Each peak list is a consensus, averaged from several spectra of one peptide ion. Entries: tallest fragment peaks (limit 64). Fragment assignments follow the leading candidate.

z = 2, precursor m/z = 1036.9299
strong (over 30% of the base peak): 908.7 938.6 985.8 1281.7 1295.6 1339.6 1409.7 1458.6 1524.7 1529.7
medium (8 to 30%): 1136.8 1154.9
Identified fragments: 908.7: y(7), 1409.7: y(11), 1524.7: y(12), 1295.6: b(11)-H3PO4, 1458.6: b(12)-H3PO4, 1529.7: b(13)-H3PO4
Peptide candidates:
  S[Phospho]FSFDEENEDIYAWLK (leaning)
  SFS[Phospho]FDEENEDIYAWLK (doubtful)

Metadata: Sample organism: Plasmodium falciparum. Fragmentation: CID. Low-resolution MS/MS; allow 0.5 m/z on fragment masses.